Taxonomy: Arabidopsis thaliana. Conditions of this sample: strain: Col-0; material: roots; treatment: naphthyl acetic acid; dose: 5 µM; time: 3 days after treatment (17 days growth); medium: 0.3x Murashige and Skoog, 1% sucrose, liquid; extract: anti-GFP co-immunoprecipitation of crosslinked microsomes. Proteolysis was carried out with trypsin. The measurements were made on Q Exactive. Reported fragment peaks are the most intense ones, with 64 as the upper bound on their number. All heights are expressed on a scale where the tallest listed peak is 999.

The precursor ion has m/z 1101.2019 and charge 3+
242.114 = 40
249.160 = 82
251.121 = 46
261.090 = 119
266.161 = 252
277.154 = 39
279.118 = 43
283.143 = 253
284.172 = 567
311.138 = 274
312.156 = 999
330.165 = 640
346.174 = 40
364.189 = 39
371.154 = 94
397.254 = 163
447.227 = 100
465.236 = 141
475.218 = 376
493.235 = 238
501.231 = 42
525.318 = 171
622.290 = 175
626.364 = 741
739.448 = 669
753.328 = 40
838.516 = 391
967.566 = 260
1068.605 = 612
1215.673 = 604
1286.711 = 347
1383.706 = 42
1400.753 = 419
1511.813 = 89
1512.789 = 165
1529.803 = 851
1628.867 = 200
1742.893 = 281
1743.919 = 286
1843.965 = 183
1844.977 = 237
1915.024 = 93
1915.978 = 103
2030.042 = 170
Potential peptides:
  ESLYFMETSALDATNVENAFTEVLTQIHK, 0.99
Mods: none
Error: -0.7 ppm
From protein: Ras-related protein RABA1a (RABA1A, P28185)
Residues: 148-176
Taxon: Arabidopsis thaliana
Assigned peaks:
  284.172 y2+
  397.254 y3+
  525.318 y4+
  626.364 y5+
  739.448 y6+
  838.516 y7+
  967.566 y8+
  1068.605 y9+
  1215.673 y10+
  1286.711 y11+
  1400.753 y12+
  1529.803 y13+
  1628.867 y14+
  1742.893 y15+
  1843.965 y16+
  1915.024 y17+
  2030.042 y18+
  330.165 b3+
  493.235 b4+
  266.161 y2-H2O+
  1512.789 y13-NH3+
  312.156 b3-H2O+
  475.218 b4-H2O+
  622.290 b5-H2O+
  753.328 b6-H2O+
  465.236 a4+
  249.160 LY-CO internal
  251.121 FM-CO internal
  261.090 ME internal
  277.154 LY internal
  279.118 FM internal
  283.143 YF-CO internal
  311.138 YF internal
  346.174 SLY-H2O internal
  364.189 SLY internal
  1844.977 y16+ 13C